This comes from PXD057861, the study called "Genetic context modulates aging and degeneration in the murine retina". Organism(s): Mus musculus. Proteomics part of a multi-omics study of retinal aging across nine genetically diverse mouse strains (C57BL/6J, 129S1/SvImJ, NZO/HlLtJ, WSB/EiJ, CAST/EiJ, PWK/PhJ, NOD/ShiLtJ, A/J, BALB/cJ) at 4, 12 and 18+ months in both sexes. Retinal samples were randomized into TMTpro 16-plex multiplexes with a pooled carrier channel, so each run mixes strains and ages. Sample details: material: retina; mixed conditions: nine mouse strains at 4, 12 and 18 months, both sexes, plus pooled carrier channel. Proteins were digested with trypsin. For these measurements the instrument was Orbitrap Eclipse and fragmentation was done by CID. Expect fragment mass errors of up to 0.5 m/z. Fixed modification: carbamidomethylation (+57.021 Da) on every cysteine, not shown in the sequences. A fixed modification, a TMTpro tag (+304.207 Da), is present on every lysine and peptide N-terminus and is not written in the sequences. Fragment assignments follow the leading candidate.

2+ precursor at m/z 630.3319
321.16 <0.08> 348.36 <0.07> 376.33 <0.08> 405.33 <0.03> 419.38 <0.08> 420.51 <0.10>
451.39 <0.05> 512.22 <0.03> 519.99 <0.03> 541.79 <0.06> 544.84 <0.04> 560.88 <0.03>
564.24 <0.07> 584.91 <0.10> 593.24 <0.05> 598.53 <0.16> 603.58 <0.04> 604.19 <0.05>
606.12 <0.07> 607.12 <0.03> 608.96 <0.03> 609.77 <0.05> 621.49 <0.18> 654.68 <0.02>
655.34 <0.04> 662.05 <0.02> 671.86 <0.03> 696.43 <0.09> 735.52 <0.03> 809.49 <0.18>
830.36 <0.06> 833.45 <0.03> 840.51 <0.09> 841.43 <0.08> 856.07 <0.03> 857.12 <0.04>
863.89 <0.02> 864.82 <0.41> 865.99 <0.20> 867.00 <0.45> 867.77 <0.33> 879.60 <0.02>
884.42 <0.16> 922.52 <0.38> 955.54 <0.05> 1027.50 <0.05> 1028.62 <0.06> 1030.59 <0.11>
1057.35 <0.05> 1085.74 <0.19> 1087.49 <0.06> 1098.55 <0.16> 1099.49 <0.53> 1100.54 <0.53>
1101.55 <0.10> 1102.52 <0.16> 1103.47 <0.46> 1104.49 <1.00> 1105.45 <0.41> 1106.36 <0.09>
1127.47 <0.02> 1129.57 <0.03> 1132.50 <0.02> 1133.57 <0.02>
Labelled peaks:
b5 922.52
b6 1085.74
b4 809.49
precursor-H2O++ 621.49
y6 884.42
b3 696.43
b1 376.33
y2-NH3 321.16
a1 348.36
y3 451.39
Peptide call: ACCLLYR
Confidence: very likely
Could also be: none found
Mass error: +0.4 ppm
Intensity explained: 18%
Cleavages seen: 5 of 6
Stretches of unproven order: none